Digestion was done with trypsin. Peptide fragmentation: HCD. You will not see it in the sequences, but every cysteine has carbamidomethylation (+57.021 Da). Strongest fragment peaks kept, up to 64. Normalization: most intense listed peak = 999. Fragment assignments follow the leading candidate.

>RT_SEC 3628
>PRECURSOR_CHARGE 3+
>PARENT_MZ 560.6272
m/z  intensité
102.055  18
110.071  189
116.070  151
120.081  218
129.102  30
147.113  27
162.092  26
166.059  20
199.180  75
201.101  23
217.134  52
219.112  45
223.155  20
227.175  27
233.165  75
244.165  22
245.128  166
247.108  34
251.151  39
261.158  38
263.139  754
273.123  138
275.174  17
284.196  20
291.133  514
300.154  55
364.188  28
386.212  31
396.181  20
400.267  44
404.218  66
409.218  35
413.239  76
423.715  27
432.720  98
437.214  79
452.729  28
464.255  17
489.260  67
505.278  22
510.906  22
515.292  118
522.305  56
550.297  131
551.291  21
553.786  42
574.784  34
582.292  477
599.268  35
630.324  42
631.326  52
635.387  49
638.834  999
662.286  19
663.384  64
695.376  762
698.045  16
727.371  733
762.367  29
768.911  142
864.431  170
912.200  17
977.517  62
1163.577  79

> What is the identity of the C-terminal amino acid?
Lysine, i.e. K.

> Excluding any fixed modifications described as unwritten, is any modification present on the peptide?
Yes, namely acetylation on the N-terminus.

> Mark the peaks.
{"y(1)": 147.113, "y(2)": 244.165, "y(3)": 400.267, "y(4)": 515.292, "y(5)": 630.324, "y(6)": 727.371, "y(6)++": 364.188, "y(7)": 864.431, "y(7)++": 432.720, "y(8)": 977.517, "y(8)++": 489.260, "y(9)++": 553.786, "y(10)": 1163.577, "y(10)++": 582.292, "y(11)++": 638.834, "y(12)++": 695.376, "y(13)++": 768.911, "b(2)": 291.133, "b(3)": 404.218, "y(1)-H2O": 129.102, "y(7)-H2O++": 423.715, "b(2)-H2O": 273.123, "a(1)": 116.070, "a(2)": 263.139, "internal II-CO": 199.180, "internal LH-CO": 223.155, "internal II": 227.175, "internal FI-CO": 233.165, "internal LH": 251.151, "internal FI": 261.158, "internal IIG": 284.196, "internal IGE": 300.154, "internal IIGE": 413.239, "internal GELH": 437.214, "E immonium": 102.055, "H immonium": 110.071, "F immonium": 120.081}

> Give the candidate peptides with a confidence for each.
[Acetyl]-TFIIGELHPDDRPK - confident

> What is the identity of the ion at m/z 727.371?
At m/z 727.371 the ion is y(6), which denotes the last 6 residues (PDDRPK), charge 1+.